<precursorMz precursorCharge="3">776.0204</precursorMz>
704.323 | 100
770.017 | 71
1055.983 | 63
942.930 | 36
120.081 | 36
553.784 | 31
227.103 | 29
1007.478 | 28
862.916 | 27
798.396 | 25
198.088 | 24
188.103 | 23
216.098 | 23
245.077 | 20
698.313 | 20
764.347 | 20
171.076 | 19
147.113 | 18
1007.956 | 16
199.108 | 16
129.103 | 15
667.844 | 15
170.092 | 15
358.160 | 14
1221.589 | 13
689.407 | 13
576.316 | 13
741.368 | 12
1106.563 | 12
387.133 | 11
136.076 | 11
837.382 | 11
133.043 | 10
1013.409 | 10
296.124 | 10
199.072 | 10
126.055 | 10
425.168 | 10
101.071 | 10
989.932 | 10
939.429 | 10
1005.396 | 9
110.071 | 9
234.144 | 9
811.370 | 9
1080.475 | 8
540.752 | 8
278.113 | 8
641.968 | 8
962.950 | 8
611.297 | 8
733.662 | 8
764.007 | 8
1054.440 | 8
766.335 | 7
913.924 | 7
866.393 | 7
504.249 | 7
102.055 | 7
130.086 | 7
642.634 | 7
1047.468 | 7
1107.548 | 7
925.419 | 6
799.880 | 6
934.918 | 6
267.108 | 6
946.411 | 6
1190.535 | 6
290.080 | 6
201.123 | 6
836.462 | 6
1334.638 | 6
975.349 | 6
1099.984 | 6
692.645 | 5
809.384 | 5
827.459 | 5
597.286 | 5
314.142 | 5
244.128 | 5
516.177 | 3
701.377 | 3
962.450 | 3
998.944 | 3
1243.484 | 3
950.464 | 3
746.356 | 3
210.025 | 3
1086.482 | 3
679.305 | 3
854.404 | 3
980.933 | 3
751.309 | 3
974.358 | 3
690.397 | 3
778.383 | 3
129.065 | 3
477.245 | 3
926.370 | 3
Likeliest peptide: QSPEC(+57.02)ENFLDVGLGREC(+57.02)TSK - confident, 99%
Modifications: carbamidomethylation on C5 and carbamidomethylation on C17; Formula: C95H152N28O36S2; Theoretical neutral mass: 2325.0365 Da; Precursor mass error: +1.2 ppm; Intensity explained: 60%; From protein: A-kinase anchor protein 13 (AKAP13, Q12802); Position in protein: 1410-1429; Taxon: Homo sapiens; Precursor neutral mass: 2325.039 Da; Order taken from the database: Q1-S2, P3-E4, G14-T18
Interpreted peaks: 101.071 [a1], 102.055 [Imm-E], 120.081 [Imm-F], 129.103 [y1-H2O], 130.086 [y1-NH3], 133.043 [Imm-C(cam)], 147.113 [y1], 188.103 [a2], 198.088 [b2-H2O], 199.072 [b2-NH3], 199.108 [int(PE-CO)], 216.098 [b2], 227.103 [int(PE)], 234.144 [y2], 290.080 [int(EC(+57.02))], 296.124 [b3-NH3], 387.133 [int(PEC(+57.02))], 425.168 [b4-NH3], 504.249 [y9 2+], 516.177 [int(PEC(+57.02)E)], 553.784 [y10 2+], 611.297 [y11 2+], 667.844 [y12 2+], 704.323 [y18 3+], 741.368 [y13 2+], 770.017 [p-H2O 3+], 798.396 [y14 2+], 837.382 [y7], 854.404 [y15-NH3 2+], 862.916 [y15 2+], 942.930 [y16 2+], 950.464 [y8], 974.358 [b8-H2O], 975.349 [b8-NH3], 998.944 [y17-NH3 2+], 1047.468 [y18-NH3 2+], 1055.983 [y18 2+], 1106.563 [y10], 1221.589 [y11]
Likely interfering peptide: SHNLDMIQFTESC(+57.02)SMDQSAK [z=3] - 679.305 [y6], 766.335 [y7], 811.370 [b7], 926.370 [y8], 939.429 [b8], 1243.484 [y11]

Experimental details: The sample was obtained from Homo sapiens. Sample conditions: material: colorectal tissue, microdissected cells (FFPE); clinical group: adenoma. The peptides result from digestion with trypsin. Acquired with HCD fragmentation.